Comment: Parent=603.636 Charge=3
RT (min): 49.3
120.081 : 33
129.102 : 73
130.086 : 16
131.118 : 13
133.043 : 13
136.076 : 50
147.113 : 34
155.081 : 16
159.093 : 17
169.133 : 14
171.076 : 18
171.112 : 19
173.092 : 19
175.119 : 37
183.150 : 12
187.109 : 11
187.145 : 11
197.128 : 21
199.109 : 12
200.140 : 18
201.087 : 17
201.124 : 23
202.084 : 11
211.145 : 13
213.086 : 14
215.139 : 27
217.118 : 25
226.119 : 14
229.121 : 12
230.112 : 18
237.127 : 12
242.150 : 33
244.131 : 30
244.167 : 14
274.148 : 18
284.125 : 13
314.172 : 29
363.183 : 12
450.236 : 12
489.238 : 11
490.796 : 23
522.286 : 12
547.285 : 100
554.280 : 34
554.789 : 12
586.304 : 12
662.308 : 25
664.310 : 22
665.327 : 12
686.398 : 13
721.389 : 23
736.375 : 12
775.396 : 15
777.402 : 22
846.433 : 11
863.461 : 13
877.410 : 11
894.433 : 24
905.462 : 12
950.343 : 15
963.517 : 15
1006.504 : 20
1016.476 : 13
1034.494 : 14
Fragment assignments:
  175.119 y1
  450.236 y4
  547.285 y5
  274.148 y5^2
  662.308 y6
  775.396 y7
  686.398 b6
  846.433 b7
  1034.494 b9
  1016.476 b9-H2O
  1006.504 a9
  120.081 Imm-F
  133.043 Imm-C(cam)
What it could be: {"KPVFVDC(cam)STIDPSTSR": "fairly confident"}
Theoretical neutral mass: 1807.8774 Da
Backbone bonds with an ion: 7 of 15
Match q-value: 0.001
Protein match: 3-hydroxyisobutyrate dehydrogenase (SEPCBS119000_000781, A0ABP0D737)
Residues: 130-145
Neutral mass: 1807.886 Da

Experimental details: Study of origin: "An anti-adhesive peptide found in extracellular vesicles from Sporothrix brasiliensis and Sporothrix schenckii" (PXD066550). The sample under study is from Sporothrix sp. The proteins were cleaved with trypsin. Setup: Orbitrap Exploris 480, HCD.